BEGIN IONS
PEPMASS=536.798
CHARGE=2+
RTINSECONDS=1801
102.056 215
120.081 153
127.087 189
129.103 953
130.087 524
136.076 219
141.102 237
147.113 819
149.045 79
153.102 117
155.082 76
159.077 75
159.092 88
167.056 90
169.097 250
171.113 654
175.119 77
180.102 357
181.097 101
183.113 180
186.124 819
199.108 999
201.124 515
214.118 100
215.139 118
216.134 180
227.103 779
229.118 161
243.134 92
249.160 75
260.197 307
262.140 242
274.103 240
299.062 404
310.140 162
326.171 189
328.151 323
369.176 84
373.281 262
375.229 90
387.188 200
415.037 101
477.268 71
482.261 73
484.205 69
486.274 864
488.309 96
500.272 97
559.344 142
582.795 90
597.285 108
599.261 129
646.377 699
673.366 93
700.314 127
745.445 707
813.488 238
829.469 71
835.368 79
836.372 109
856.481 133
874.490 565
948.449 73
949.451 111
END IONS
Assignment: TPEVSADLLK
Est. probability: 0.99
PTMs: none
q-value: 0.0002
Source protein: Lipocalin (LIPO, B5XGC5)
Residues: 144-153
Taxon: Salmo salar
Precursor neutral mass: 1071.581 Da
Stretches of unproven order: none
Peak assignments: b2 = 199.108; y1-H2O = 129.103; y9 2+ = 486.274; y1 = 147.113; PE internal = 227.103; y7 = 745.445; y6 = 646.377; a2 = 171.113; y8 = 874.490; y1-NH3 = 130.087; EV-CO internal = 201.124; b3 = 328.151; y2 = 260.197; y3 = 373.281; SAD internal = 274.103; imm(E) = 102.056; EVSA internal = 387.188; PEV internal = 326.171; b3-H2O = 310.140; EV internal = 229.118; y5 = 559.344; y8-H2O = 856.481; b7 = 700.314; b2-H2O = 181.097; y4 = 488.309; SA internal = 159.077; y9-H2O 2+ = 477.268

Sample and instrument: The sample was taken from Salmo salar. Enzymatic digestion was performed using trypsin. Data were collected with HCD fragmentation on Q Exactive.